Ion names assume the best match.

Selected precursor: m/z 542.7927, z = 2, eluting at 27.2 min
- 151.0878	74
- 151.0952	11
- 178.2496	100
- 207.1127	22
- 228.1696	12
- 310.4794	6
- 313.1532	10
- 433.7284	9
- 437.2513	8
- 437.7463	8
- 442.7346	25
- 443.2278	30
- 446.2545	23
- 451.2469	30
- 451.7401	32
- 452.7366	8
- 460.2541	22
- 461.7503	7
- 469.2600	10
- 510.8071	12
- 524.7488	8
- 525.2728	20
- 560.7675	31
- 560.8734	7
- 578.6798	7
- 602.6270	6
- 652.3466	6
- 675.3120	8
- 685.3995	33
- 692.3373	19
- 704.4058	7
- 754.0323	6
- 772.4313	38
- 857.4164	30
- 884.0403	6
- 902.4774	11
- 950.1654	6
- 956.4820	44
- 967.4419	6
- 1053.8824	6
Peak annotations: y2 (313.1532); y7 (857.4164); y8 (956.4820); b2 (228.1696); b6 (685.3995); b7 (772.4313); b8^2 (460.2541); b8-NH3 (902.4774); b8-H2O^2 (451.2469); b8-NH3^2 (451.7401)
Ranking: {"KVKNSQSFF": "99%"}
Intensity explained: 34%; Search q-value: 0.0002; Protein: Alpha-soluble NSF attachment protein (NAPA, P54920); Residues: 20-28; Residues the ladder does not order: K3-Q6

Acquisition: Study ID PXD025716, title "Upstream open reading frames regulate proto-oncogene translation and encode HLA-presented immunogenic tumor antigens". The analysed material came from Homo sapiens. Recorded for this sample: material: CD34-enriched hematopoietic progenitor cells from mobilized blood; clinical group: benign (no hematological malignancy); extract: HLA class I peptides (W6/32 immunoaffinity); method: nano-LC-MS/MS, Orbitrap Fusion Lumos, CID, positive. No protease was added before measurement. MS/MS fragmentation: CID.